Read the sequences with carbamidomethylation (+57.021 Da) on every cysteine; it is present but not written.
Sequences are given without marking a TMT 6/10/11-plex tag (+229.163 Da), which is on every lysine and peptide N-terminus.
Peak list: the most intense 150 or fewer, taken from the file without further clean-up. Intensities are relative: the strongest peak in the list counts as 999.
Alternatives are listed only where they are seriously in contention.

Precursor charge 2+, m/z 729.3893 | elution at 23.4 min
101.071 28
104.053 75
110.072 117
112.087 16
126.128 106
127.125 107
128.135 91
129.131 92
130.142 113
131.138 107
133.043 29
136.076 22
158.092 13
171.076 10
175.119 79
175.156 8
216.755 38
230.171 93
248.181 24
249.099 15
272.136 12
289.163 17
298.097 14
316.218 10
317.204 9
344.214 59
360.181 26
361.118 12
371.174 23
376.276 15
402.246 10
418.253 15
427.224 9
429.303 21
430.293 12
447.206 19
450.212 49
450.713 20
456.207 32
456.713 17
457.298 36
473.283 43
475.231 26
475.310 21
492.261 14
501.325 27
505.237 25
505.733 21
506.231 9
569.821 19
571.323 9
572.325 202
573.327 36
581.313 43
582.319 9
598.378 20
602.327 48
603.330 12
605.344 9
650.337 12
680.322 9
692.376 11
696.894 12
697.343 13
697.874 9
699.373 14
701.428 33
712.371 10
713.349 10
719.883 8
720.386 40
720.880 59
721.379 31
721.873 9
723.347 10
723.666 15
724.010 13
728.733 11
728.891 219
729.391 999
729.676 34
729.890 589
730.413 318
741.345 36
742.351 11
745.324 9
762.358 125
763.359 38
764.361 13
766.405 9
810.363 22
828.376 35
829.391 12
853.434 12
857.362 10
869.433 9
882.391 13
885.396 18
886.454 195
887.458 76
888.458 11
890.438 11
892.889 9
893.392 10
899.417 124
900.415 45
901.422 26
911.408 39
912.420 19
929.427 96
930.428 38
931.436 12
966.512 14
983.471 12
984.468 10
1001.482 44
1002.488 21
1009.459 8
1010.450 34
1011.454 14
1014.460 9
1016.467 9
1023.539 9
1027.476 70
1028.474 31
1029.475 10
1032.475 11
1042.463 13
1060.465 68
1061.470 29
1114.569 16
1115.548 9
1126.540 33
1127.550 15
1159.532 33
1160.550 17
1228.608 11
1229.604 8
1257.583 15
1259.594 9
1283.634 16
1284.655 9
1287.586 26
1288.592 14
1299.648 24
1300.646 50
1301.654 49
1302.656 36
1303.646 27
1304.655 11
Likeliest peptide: NLN(deam)GHSIGPYR
Confidence: 0.99
Other contenders: none close
Formula: C61[13C]4H101N18[15N]O19 | Calculated mass: 1456.7626 Da | Precursor mass error: +1.0 ppm | Explained intensity: 54% | Observed mass: 1456.764 Da | Order taken from the database: G4-H5, P9-Y10
Peak identities: 175.12 is y1, 492.26 is y4, 605.34 is y5, 692.38 is y6, 886.45 is y8, 1001.48 is y9, 1114.57 is y10, 344.21 is b1, 457.30 is b2, 572.33 is b3, 766.41 is b5, 853.43 is b6, 427.22 is b6(2+), 966.51 is b7, 1023.54 is b8, 1283.63 is b10, 158.09 is y1-NH3, 475.23 is y4-NH3, 869.43 is y8-NH3, 983.47 is y9-H2O, 316.22 is a1, 429.30 is a2, 720.39 is prec-H2O(2+), 720.88 is prec-NH3(2+), 729.39 is prec(2+), 110.07 is imm(H), 112.09 is imm(R-NH3), 136.08 is imm(Y), 230.17 is intact tag, 126.13 is reporter ion, 127.13 is reporter ion, 128.14 is reporter ion, 129.13 is reporter ion, 130.14 is reporter ion, 131.14 is reporter ion, 573.33 is b3 13C, 721.38 is prec-NH3(2+) 13C, 729.89 is prec(2+) 13C, 887.46 is y8 13C, 888.46 is y8 13C2, 984.47 is y9-H2O 13C, 1002.49 is y9 13C

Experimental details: This sample is of Rattus norvegicus origin. The sample: material: adenohypophysis; multiplexed conditions: negative control and GnRH (gonadorelin) treated. Digestion was done with trypsin. Instrument: Q Exactive HF, HCD.